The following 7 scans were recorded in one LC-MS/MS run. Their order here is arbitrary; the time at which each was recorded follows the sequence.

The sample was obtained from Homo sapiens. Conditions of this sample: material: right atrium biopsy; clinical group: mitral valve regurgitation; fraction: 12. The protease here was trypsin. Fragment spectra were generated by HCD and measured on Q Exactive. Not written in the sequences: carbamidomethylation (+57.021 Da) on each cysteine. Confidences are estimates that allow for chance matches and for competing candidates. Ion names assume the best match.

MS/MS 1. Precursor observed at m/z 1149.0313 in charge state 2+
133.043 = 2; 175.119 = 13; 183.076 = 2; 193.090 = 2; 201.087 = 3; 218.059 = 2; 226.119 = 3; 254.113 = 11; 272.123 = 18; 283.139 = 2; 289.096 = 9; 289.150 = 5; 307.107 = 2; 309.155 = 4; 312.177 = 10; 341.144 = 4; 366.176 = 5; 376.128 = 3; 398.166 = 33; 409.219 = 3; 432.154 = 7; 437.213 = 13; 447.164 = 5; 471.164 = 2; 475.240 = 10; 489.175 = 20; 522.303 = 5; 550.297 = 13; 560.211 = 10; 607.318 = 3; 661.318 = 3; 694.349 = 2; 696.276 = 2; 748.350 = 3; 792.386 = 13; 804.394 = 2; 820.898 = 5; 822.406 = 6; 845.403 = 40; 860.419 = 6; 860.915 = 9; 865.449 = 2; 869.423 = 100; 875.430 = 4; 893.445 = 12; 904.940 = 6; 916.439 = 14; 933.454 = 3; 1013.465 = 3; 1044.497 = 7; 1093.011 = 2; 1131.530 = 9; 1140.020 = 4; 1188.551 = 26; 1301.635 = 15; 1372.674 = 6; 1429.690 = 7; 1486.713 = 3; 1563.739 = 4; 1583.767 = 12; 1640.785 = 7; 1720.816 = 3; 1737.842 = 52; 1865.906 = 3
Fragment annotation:
* 175.119 = y1 +R
* 312.177 = y2 +H
* 475.240 = y3 +Y
* 661.318 = y4 +W
* 748.350 = y5 +S
* 845.403 = y6 +P
* 916.439 = y7 +A
* 1044.497 = y8 +Q
* 1131.530 = y9 +S
* 1188.551 = y10 +G
* 1301.635 = y11 +L
* 1372.674 = y12 +A
* 1429.690 = y13 +G
* 1486.713 = y14 +G
* 1583.767 = y15 +P
* 792.386 = y15++
* 1640.785 = y16 +G
* 820.898 = y16++
* 1737.842 = y17 +P
* 869.423 = y17++
* 904.940 = y18++ +A
* 1865.906 = y19 +G
* 933.454 = y19++
* 1013.465 = y20++ +C
* 201.087 = b2 +(ac)-AS
* 272.123 = b3 +A
* 432.154 = b4 +C
* 489.175 = b5 +G
* 560.211 = b6 +A
* 1720.816 = y17-NH3
* 860.419 = y17-H2O++
* 860.915 = y17-NH3++
* 183.076 = b2-H2O
* 254.113 = b3-H2O
* 471.164 = b5-H2O
* 696.276 = b8-H2O
* 1140.020 = p-H2O++
* 218.059 = internal-CG
* 226.119 = internal-GAP
* 283.139 = internal-GAPG
* 289.096 = internal-ACG
* 309.155 = internal-PGPG
* 366.176 = internal-PGPGG
* 376.128 = internal-SACG
* 437.213 = internal-PGPGGA
* 133.043 = immonium C(cam)
Best candidate: (ac)-ASACGAPGPGGALGSQAPSWYHR
ID confidence: 99%
Eluted at 44.6 min

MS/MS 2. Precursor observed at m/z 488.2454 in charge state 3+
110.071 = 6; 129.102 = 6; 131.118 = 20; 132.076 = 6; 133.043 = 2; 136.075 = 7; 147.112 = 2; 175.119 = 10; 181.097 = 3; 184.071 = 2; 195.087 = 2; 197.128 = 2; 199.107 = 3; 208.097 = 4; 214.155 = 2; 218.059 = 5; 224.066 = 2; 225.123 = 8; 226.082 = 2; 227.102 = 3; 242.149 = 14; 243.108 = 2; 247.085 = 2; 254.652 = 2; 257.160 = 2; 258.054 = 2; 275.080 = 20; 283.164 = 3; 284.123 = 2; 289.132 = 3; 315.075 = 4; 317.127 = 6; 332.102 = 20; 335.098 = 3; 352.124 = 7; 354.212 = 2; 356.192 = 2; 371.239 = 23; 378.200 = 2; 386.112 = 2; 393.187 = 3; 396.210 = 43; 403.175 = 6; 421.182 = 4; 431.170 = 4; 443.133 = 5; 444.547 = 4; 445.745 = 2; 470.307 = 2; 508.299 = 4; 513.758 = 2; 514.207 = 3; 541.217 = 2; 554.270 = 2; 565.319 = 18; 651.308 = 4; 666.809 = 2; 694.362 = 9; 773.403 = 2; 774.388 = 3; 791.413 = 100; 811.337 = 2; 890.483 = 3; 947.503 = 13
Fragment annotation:
* 175.119 = y1 +R
* 371.239 = y3 +PV
* 508.299 = y4 +H
* 254.652 = y4++
* 565.319 = y5 +G
* 283.164 = y5++
* 694.362 = y6 +E
* 791.413 = y7 +P
* 396.210 = y7++
* 890.483 = y8 +V
* 445.745 = y8++
* 947.503 = y9 +G
* 554.270 = y10++ +C
* 242.149 = b2 +LQ
* 356.192 = b3 +N
* 257.160 = y2-NH3
* 354.212 = y3-NH3
* 773.403 = y7-H2O
* 774.388 = y7-NH3
* 666.809 = y12-NH3++
* 225.123 = b2-NH3
* 214.155 = a2
* 195.087 = internal-GH
* 197.128 = internal-VP
* 199.107 = internal-PE-CO
* 218.059 = internal-CG
* 227.102 = internal-PE
* 243.108 = internal-QN
* 247.085 = internal-NC-CO
* 275.080 = internal-NC
* 284.123 = internal-PEG
* 317.127 = internal-CGV
* 332.102 = internal-NCG
* 421.182 = internal-PEGH
* 431.170 = internal-NCGV
* 110.071 = immonium H
* 133.043 = immonium C(cam)
Best candidate: LQNCGVPEGHPVR
ID confidence: 99%
Eluted at 16.4 min

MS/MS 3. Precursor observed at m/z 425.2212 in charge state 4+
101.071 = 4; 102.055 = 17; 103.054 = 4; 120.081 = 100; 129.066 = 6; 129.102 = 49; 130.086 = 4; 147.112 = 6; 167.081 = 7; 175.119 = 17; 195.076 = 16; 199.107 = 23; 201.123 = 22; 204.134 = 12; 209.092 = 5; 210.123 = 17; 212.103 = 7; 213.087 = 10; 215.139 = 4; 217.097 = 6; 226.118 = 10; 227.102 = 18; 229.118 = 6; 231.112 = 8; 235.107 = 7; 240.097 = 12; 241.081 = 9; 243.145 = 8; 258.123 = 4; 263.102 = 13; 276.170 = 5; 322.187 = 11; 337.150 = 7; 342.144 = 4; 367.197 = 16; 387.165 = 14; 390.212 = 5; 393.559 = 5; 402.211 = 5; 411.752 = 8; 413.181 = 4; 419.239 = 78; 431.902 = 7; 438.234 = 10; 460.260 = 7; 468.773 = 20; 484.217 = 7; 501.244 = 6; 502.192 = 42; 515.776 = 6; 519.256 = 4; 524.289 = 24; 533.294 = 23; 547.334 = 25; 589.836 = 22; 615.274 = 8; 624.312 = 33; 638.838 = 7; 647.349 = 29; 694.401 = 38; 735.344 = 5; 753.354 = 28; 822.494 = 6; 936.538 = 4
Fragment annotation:
* 175.119 = y1 +R
* 322.187 = y2 +F
* 419.239 = y3 +P
* 210.123 = y3++
* 547.334 = y4 +K
* 694.401 = y5 +F
* 822.494 = y6 +K
* 411.752 = y6++
* 936.538 = y7 +N
* 468.773 = y7++
* 533.294 = y8++ +E
* 589.836 = y9++ +L
* 393.559 = y9+++
* 647.349 = y10++ +D
* 431.902 = y10+++
* 402.211 = y3-NH3
* 460.260 = y7-NH3++
* 524.289 = y8-H2O++
* 638.838 = y10-NH3++
* 240.097 = b2-H2O
* 241.081 = b2-NH3
* 387.165 = b3-H2O
* 502.192 = b4-H2O
* 615.274 = b5-H2O
* 101.071 = a1
* 201.123 = internal-DL-CO
* 229.118 = internal-DL
* 235.107 = internal-FD-CO
* 243.145 = internal-NK
* 263.102 = internal-FD
* 276.170 = internal-KF
* 390.212 = internal-NKF
* 519.256 = internal-ENKF
* 102.055 = immonium E
* 120.081 = immonium F
Best candidate: QEFDLENKFKPFR
ID confidence: 99%
Eluted at 42.2 min

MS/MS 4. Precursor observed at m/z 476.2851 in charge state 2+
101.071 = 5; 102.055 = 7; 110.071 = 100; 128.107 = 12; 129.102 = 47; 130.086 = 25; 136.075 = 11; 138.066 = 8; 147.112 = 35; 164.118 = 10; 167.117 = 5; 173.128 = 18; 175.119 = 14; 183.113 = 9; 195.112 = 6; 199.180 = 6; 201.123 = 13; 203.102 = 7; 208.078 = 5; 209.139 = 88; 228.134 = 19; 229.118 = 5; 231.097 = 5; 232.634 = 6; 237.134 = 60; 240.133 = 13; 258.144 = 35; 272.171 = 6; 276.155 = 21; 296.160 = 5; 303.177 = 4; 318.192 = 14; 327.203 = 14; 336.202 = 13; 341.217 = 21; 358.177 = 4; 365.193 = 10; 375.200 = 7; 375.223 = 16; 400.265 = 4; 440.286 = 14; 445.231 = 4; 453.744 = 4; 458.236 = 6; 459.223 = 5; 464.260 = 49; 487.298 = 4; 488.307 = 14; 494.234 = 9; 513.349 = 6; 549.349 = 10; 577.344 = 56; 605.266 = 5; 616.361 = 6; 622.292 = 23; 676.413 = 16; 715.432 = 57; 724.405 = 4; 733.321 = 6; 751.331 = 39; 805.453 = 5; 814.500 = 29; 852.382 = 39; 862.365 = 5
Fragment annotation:
* 147.112 = y1 +K
* 276.155 = y2 +E
* 375.223 = y3 +V
* 488.307 = y4 +I
* 616.361 = y5 +Q
* 715.432 = y6 +V
* 814.500 = y7 +V
* 237.134 = b2 +HV
* 336.202 = b3 +V
* 464.260 = b4 +Q
* 232.634 = b4++
* 577.344 = b5 +I
* 676.413 = b6 +V
* 805.453 = b7 +E
* 129.102 = y1-H2O
* 130.086 = y1-NH3
* 258.144 = y2-H2O
* 318.192 = b3-H2O
* 209.139 = a2
* 549.349 = a5
* 201.123 = internal-VE-CO
* 228.134 = internal-VQ
* 229.118 = internal-VE
* 327.203 = internal-VVQ
* 341.217 = internal-VQI
* 440.286 = internal-VVQI
* 101.071 = immonium Q
* 102.055 = immonium E
* 110.071 = immonium H
Best candidate: HVVQIVEK
ID confidence: 99%
Eluted at 13.8 min

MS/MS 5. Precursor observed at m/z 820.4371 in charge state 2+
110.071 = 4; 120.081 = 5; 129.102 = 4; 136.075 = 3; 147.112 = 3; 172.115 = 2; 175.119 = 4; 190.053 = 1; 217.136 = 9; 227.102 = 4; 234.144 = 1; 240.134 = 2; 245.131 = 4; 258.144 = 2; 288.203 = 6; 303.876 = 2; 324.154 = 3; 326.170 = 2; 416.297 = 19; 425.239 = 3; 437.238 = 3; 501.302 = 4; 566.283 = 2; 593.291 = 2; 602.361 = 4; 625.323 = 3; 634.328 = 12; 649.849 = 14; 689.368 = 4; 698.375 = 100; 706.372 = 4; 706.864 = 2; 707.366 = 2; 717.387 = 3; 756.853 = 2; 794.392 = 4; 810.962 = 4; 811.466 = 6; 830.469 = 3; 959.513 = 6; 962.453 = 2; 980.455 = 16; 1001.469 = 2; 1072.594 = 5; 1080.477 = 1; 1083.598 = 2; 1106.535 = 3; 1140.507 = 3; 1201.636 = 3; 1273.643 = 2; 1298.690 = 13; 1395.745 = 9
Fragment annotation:
* 147.112 = y1 +K
* 416.297 = y3 +LR
* 602.361 = y5 +AD
* 717.387 = y6 +D
* 830.469 = y7 +L
* 959.513 = y8 +E
* 1072.594 = y9 +I
* 1201.636 = y10 +E
* 1298.690 = y11 +P
* 649.849 = y11++
* 1395.745 = y12 +P
* 698.375 = y12++
* 245.131 = b2 +ML
* 129.102 = y1-H2O
* 689.368 = y12-H2O++
* 217.136 = a2
* 227.102 = internal-PE
* 324.154 = internal-PPE
* 437.238 = internal-LPPE
* 566.283 = internal-PPEIE
Best candidate: MLPPEIELDADLRK
ID confidence: 99%
Eluted at 48.2 min

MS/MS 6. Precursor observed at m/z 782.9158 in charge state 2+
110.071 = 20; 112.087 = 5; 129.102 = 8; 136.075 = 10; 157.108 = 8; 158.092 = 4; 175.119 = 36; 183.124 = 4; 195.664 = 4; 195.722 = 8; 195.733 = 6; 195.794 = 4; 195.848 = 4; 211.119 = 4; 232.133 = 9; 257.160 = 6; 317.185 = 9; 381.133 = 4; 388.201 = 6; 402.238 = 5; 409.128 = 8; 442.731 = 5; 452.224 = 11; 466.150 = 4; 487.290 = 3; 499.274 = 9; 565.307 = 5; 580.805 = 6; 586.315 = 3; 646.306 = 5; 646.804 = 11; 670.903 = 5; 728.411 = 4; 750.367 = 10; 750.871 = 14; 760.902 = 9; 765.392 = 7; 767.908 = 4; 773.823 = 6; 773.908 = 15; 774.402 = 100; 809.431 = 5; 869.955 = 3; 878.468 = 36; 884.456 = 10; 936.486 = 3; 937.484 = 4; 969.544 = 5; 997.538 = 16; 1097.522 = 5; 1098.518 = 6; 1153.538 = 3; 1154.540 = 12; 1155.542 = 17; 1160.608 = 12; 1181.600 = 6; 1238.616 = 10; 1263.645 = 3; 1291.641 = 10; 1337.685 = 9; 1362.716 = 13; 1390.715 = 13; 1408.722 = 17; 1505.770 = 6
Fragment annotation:
* 175.119 = y1 +R
* 809.431 = y6
* 1181.600 = y10
* 1238.616 = y11 +G
* 1337.685 = y12 +V
* 1408.722 = y13 +A
* 884.456 = b9
* 442.731 = b9++
* 997.538 = b10 +L
* 499.274 = b10++
* 1160.608 = b11 +Y
* 580.805 = b11++
* 1291.641 = b12 +M
* 1390.715 = b13 +V
* 157.108 = y1-H2O
* 158.092 = y1-NH3
* 257.160 = y2-NH3
* 388.201 = y3-NH3
* 211.119 = b2-NH3
* 969.544 = a10
* 1263.645 = a12
* 1362.716 = a13
* 773.908 = p-H2O++
* 774.402 = p-NH3++
* 112.087 = immonium R-NH3
* 136.075 = immonium Y
Best candidate: RAVGPSSTQLYMVR
ID confidence: 99%
Eluted at 30.4 min

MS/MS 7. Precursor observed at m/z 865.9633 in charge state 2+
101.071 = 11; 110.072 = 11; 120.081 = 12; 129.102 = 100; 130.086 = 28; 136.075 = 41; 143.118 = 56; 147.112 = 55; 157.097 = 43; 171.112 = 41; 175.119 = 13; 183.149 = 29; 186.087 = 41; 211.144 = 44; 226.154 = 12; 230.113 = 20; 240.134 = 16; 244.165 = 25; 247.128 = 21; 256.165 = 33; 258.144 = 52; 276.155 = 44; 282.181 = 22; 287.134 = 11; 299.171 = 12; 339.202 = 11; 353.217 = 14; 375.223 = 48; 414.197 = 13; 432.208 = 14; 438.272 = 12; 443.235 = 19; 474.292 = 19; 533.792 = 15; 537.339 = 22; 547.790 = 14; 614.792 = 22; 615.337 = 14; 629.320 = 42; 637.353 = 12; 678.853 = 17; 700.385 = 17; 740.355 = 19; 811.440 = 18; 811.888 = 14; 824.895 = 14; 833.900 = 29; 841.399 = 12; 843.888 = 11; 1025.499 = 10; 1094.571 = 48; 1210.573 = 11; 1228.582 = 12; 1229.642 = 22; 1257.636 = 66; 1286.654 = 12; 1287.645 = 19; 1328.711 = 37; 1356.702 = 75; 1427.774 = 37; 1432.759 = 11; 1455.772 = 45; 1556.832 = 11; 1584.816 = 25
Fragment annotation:
* 147.112 = y1 +K
* 276.155 = y2 +E
* 375.223 = y3 +V
* 474.292 = y4 +V
* 637.353 = y5 +Y
* 1432.759 = y12
* 186.087 = b2 +AN
* 299.171 = b3 +I
* 811.440 = b8
* 1094.571 = b10 +PW
* 547.790 = b10++
* 1257.636 = b11 +Y
* 629.320 = b11++
* 1356.702 = b12 +V
* 678.853 = b12++
* 1455.772 = b13 +V
* 1584.816 = b14 +E
* 129.102 = y1-H2O
* 130.086 = y1-NH3
* 258.144 = y2-H2O
* 1229.642 = a11
* 1328.711 = a12
* 1427.774 = a13
* 143.118 = internal-IG-CO
* 171.112 = internal-IG
* 136.075 = immonium Y
Best candidate: ANIGGLREPWYVVEK
ID confidence: 99%
Eluted at 45.6 min